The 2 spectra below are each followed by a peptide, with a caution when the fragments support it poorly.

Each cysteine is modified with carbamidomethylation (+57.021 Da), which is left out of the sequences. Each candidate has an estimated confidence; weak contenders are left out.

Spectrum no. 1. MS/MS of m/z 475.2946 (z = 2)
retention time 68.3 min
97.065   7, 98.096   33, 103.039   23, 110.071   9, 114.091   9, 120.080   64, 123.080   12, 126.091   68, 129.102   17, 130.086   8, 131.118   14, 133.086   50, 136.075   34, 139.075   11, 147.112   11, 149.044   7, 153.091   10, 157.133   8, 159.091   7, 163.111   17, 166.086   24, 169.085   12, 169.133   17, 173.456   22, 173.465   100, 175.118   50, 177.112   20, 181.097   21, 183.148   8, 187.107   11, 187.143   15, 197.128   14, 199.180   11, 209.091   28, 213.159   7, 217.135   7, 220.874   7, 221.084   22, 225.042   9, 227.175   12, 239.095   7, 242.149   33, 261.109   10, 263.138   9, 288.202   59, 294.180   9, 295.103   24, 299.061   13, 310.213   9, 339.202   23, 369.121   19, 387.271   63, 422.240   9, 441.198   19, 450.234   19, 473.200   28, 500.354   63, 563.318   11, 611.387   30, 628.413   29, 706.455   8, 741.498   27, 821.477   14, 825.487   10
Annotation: y1 at 175.118; y2 at 288.202; y3 at 387.271; y4 at 500.354; y5 at 628.413; y6 at 741.498; b2 at 209.091; b4 at 450.234; b5 at 563.318; y5-NH3 at 611.387; a2 at 181.097; a3 at 294.180; a4 at 422.240; int(PLQ) at 339.202
Candidate sequences:
#1 [Gln->pyro-Glu]-QPLQLVLR - unlikely, 35%
#2 [Gln->pyro-Glu]-QPLQIVLR - unlikely, 30%
#3 [Gln->pyro-Glu]-QPLQLVIR - unlikely, 30%

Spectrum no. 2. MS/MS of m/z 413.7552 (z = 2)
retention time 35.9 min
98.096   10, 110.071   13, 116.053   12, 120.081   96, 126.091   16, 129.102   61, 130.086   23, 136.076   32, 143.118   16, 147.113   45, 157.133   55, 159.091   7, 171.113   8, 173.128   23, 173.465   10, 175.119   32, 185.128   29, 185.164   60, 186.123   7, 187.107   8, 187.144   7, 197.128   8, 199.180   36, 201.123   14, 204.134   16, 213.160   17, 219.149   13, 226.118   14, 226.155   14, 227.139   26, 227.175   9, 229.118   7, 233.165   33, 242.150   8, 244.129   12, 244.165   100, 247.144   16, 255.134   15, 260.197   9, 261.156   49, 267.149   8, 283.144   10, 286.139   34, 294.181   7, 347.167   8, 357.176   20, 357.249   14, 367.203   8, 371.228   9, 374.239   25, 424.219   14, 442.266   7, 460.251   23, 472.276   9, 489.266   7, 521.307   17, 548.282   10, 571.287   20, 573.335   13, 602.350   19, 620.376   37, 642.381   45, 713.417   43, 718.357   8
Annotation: y1 at 147.113; y2 at 244.165; y3 at 357.249; y4 at 472.276; y6 at 642.381; y7 at 713.417; b2 at 185.128; b3 at 242.150; y1-H2O at 129.102; y1-NH3 at 130.086; y2-H2O at 226.155; y2-NH3 at 227.139; a2 at 157.133; int(GID) at 286.139; int(AGID) at 357.176
Candidate sequences:
#1 IAGIDIPK - possible, 50%
#2 IAGIDLPK - possible, 50%

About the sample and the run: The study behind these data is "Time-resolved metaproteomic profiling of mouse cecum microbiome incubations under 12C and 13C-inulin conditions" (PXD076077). enzyme=trypsin. Fragmentation was carried out by HCD, with Orbitrap Fusion as the instrument.